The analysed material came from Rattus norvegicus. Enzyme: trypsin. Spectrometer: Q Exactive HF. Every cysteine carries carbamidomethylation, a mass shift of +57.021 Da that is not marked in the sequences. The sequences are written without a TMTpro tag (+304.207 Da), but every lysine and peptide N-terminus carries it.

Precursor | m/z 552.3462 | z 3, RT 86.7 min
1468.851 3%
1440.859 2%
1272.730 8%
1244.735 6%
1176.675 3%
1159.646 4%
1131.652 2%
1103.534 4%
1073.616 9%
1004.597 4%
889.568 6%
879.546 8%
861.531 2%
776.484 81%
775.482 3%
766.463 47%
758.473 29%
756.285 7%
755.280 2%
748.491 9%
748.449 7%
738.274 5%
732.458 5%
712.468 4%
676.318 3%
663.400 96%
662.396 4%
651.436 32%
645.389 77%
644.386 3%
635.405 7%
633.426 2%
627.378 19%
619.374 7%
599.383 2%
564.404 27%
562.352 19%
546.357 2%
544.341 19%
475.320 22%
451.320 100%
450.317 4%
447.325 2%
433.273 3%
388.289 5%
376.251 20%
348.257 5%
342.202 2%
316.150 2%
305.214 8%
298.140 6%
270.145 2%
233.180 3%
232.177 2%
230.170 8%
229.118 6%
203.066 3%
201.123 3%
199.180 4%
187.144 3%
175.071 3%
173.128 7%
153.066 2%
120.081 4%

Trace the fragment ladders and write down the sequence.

Given a precursor m/z of 552.3462 and a charge of 3+, the neutral mass equals 1654.017 Da.

Series: y; read from: C-terminus; start: water plus a proton (19.018):
y1 451.320: +432.302 = K(+304.21)
y2 564.404: +113.084 = L/I
y3 651.436: +87.032 = S
y4 766.463: +115.027 = D
y5 879.546: +113.083 = L/I
Spacing between the final y ion and MH+: 775.48 = residues not identified by this step

With a proton (1.007) as the starting point, the b ladder from the N-terminus reads:
b1 376.251: +375.244 = A with the terminal +304.21
b2 475.320: +99.069 = V
b3 562.352: +87.032 = S
b4 663.400: +101.048 = T
b5 776.484: +113.084 = L/I
b6 889.568: +113.084 = L/I
b7 1004.597: +115.029 = D
The last b ion falls 632.42 short of MH+ minus water, which corresponds to residues not identified by this step

Answer: the peptide is AVSTLIDSLK, with calculated mass 1654.016 Da. Caveat: nothing in these steps tells L from I.

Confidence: almost certain
Fragment assignments: 173.13 (SL-CO internal); 175.07 (DS-CO internal); 201.12 (SL internal); 203.07 (DS internal); 229.12 (ID internal); 298.14 (IDS-H2O internal); 305.21 (whole tag); 316.15 (IDS internal); 342.20 (LID internal); 348.26 (a1); 376.25 (b1); 447.33 (a2); 451.32 (y1); 475.32 (b2); 544.34 (b3-H2O); 562.35 (b3); 564.40 (y2); 633.43 (y3-H2O); 635.41 (a4); 645.39 (b4-H2O); 651.44 (y3); 663.40 (b4); 748.45 (y4-H2O); 748.49 (a5); 758.47 (b5-H2O); 766.46 (y4); 776.48 (b5); 861.53 (y5-H2O); 879.55 (y5); 889.57 (b6); 1004.60 (b7); 1073.62 (b8-H2O)